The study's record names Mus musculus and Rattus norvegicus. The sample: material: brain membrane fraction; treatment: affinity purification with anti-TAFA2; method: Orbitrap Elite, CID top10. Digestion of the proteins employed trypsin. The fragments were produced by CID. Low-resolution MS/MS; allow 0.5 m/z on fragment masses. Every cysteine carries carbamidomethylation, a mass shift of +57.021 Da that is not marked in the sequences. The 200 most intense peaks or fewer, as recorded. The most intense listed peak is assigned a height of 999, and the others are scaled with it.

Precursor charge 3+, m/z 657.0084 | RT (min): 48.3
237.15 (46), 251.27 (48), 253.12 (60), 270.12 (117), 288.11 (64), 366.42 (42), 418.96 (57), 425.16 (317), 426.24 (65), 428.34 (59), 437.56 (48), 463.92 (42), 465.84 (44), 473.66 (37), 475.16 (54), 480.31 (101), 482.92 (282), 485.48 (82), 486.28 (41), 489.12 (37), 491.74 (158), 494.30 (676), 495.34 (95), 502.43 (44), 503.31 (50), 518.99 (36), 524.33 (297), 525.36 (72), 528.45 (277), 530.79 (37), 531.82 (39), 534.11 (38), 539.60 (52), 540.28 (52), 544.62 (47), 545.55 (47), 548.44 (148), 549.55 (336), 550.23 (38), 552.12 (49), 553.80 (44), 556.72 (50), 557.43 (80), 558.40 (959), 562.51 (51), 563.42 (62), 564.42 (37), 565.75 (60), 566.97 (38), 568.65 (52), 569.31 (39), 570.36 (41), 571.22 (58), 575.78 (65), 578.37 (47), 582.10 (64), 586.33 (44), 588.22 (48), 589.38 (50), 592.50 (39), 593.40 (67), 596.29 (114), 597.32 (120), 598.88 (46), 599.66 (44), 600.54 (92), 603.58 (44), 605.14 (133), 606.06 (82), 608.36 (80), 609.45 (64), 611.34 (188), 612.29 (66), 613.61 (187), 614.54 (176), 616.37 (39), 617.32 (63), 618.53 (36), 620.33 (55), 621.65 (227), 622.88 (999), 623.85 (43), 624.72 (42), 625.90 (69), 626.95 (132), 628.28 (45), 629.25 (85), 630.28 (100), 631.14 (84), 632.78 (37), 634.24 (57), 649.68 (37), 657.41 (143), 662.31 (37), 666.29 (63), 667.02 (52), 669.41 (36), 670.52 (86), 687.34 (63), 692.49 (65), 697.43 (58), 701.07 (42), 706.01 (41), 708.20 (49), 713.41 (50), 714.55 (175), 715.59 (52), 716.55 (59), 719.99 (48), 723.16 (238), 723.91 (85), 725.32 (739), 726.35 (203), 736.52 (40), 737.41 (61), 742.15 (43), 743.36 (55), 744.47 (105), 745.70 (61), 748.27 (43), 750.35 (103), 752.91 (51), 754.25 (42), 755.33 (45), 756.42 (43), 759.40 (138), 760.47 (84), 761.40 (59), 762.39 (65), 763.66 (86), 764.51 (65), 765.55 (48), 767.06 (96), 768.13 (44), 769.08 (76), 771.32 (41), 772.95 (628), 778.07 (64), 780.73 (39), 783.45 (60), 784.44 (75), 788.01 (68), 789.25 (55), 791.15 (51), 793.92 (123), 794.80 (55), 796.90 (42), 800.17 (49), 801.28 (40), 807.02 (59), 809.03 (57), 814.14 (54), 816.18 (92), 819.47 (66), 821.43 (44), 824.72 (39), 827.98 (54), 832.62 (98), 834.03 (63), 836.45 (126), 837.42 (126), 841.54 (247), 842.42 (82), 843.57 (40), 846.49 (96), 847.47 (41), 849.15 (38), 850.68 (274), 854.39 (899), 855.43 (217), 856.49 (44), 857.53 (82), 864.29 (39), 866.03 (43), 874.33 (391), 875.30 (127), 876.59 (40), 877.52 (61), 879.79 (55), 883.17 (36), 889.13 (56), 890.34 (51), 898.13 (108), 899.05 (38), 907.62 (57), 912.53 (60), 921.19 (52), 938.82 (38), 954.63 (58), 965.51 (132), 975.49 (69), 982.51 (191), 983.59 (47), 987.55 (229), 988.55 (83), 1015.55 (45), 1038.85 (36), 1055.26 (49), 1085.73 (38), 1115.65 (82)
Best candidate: no peptide assigned
Observed mass: 1968.003 Da